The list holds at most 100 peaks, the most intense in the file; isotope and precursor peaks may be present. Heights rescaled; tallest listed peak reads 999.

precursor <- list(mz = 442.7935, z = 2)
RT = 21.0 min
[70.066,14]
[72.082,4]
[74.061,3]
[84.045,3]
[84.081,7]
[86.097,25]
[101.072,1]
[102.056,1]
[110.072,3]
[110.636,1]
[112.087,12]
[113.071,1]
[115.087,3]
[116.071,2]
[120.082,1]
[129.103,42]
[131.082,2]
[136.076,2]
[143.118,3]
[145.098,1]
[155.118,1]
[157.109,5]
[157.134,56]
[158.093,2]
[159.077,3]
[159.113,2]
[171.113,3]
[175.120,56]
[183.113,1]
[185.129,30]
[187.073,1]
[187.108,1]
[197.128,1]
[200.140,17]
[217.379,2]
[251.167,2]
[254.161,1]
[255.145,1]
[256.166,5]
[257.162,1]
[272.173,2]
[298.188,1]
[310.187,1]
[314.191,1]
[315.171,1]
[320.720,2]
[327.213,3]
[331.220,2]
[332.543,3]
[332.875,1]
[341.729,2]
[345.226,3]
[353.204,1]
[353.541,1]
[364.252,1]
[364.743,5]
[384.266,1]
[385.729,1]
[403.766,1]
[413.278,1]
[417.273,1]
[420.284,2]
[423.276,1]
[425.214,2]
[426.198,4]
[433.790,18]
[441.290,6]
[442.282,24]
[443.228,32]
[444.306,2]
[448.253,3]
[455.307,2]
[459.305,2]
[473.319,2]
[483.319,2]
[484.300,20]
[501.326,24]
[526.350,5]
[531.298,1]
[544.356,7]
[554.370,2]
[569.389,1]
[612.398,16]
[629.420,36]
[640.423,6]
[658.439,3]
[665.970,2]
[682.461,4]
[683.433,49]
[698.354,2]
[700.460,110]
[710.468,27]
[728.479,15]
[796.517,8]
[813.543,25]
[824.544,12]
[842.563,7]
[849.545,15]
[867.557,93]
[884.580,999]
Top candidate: AIAKGIRR
Certainty: very high, 99%
Modifications: none; Formula: C38H73N15O9; Explained intensity: 80%; Source protein: Alanine--tRNA ligase, cytoplasmic (AARS1, P49588); Organism: Homo sapiens; Precursor neutral mass: 883.572 Da; Order not fixed by the main ion series: G5-I6
Identified fragments: 175.12 (y1) | 331.22 (y2) | 501.33 (y4) | 251.17 (y4²⁺) | 629.42 (y5) | 700.46 (y6) | 813.54 (y7) | 185.13 (b2) | 256.17 (b3) | 384.27 (b4) | 554.37 (b6) | 710.47 (b7) | 157.11 (y1-H2O) | 158.09 (y1-NH3) | 314.19 (y2-NH3) | 483.32 (y4-H2O) | 484.30 (y4-NH3) | 612.40 (y5-NH3) | 683.43 (y6-NH3) | 796.52 (y7-NH3) | 423.28 (b5-H2O) | 157.13 (a2) | 433.79 (p-H2O²⁺) | 884.58 (p) | 257.16 (int(AKG)) | 327.21 (int(GIR)) | 455.31 (int(KGIR)) | 84.08 (imm K-NH3) | 86.10 (imm L/I) | 112.09 (imm R-NH3)

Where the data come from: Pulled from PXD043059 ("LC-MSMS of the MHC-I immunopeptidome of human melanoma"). The biological material was derived from Homo sapiens. Sample details: extract: MHC class I immunoprecipitated peptides. Was there a digestion step? No, the peptides were measured without protease treatment. Instrument of acquisition: orbitrap.